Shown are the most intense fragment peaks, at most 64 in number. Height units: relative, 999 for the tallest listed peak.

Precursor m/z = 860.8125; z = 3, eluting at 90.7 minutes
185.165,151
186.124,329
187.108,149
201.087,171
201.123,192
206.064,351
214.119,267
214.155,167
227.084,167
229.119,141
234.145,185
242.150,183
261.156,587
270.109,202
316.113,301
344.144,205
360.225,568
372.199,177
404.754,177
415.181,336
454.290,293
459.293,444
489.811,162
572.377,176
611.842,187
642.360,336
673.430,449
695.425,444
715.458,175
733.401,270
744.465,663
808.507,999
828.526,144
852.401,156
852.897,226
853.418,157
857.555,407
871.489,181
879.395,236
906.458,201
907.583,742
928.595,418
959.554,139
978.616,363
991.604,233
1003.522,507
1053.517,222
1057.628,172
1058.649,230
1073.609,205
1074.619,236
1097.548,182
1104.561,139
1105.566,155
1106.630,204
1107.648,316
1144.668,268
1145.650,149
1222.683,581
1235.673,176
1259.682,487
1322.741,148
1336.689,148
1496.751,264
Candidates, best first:
* SQRPLLIVAEDVDSEALATLVVNK 99%
PTMs: none | Explained intensity: 59% | Bonds covered: 18 of 23 | Protein: Uncharacterized protein (Esi_0161_0060, D7FLV5) | Precursor neutral mass: 2579.416 Da | Residues whose order the peaks leave open: S1-R3, P4-L6, N23-K24
Interpreted peaks: 186.124 (int(VN-CO)); 201.087 (int(AE)); 214.119 (int(VN)); 261.156 (y2); 316.113 (int(AED)); 344.144 (int(EDV)); 360.225 (y3); 372.199 (b3); 404.754 (b7 2+); 415.181 (int(VAED)); 454.290 (b8 2+); 459.293 (y4); 489.811 (b9 2+); 572.377 (y5); 611.842 (b11 2+); 673.430 (y6); 695.425 (b6); 744.465 (y7); 808.507 (b7); 857.555 (y8); 907.583 (b8); 928.595 (y9); 978.616 (b9); 1057.628 (y10); 1107.648 (b10); 1144.668 (y11); 1222.683 (b11); 1259.682 (y12)

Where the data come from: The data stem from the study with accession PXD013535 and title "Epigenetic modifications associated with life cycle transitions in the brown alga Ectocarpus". Sample organism: Ectocarpus siliculosus. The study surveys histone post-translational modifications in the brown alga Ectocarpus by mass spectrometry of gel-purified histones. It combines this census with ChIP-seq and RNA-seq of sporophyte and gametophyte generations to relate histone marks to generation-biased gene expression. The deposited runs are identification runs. Cleaved with trypsin. Fragmentation was carried out by HCD, with Q Exactive HF-X as the instrument.